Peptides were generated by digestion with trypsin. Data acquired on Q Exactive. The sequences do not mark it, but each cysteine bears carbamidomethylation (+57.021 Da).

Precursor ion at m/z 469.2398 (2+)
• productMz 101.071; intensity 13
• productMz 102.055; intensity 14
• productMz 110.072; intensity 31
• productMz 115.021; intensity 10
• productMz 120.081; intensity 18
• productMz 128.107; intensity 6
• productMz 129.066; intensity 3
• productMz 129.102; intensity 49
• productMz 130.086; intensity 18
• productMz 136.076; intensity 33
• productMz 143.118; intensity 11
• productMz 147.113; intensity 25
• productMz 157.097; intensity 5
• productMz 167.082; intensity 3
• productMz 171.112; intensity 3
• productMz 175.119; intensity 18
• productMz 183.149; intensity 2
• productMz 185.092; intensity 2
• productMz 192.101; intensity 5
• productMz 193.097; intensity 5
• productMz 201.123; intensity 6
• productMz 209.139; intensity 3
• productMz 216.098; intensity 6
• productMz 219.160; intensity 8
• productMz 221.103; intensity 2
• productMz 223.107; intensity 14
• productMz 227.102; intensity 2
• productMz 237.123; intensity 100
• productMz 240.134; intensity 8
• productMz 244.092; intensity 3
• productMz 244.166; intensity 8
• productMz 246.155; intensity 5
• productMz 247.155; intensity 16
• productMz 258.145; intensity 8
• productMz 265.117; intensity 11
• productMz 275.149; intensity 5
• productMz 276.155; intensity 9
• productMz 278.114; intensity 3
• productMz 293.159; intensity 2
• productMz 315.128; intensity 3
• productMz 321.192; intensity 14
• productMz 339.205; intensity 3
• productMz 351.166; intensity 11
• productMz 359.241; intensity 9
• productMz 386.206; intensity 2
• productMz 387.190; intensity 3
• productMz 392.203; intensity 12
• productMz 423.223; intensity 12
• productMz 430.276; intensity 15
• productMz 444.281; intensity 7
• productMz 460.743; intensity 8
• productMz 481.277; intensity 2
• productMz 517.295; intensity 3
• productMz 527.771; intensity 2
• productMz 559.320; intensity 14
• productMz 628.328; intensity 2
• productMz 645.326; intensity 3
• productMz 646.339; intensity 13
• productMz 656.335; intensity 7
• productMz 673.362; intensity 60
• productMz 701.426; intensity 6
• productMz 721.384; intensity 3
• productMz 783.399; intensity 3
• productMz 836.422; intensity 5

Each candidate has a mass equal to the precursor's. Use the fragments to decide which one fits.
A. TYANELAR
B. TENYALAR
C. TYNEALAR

Choice C, TYNEALAR. Matched b and y ions: 6 for A, 5 for B and 8 for C.

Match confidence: 99%
Annotation: 102.055 [imm(E)], 136.076 [imm(Y)], 175.119 [y1+], 216.098 [int(NE-CO)], 237.123 [a2+], 244.092 [int(NE)], 246.155 [y2+], 265.117 [b2+], 278.114 [int(YN)], 315.128 [int(NEA)], 351.166 [a3+], 359.241 [y3+], 430.276 [y4+], 559.320 [y5+], 656.335 [y6-NH3+], 673.362 [y6+], 836.422 [y7+]